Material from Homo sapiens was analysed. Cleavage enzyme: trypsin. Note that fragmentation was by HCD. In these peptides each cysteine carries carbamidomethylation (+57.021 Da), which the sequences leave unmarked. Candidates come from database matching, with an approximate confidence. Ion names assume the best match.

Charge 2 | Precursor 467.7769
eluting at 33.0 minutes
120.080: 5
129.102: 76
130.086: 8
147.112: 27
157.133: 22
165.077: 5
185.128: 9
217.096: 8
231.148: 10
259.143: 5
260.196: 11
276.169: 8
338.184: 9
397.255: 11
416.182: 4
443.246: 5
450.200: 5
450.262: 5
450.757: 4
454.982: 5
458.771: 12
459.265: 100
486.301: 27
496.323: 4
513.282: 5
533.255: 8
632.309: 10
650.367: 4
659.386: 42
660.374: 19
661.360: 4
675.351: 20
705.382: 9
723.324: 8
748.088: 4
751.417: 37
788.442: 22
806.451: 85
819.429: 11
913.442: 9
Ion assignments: 459.27 is parent-NH3 2+, 806.45 is y6, 129.10 is y1-H2O, 659.39 is y5, 147.11 is y1, 788.44 is b6, 458.77 is parent-H2O 2+, 260.20 is y2, 397.26 is y3, 338.18 is b5 2+, 276.17 is b2, 130.09 is y1-NH3, 259.14 is b2-NH3, 513.28 is int(YVHI), 120.08 is imm. F, 496.32 is y4
Possible peptides:
  KFYVHIK	almost certain, 99%
Modified residues: none | Explained intensity: 63% | Bond coverage: 6 of 6 | Observed mass: 933.539 Da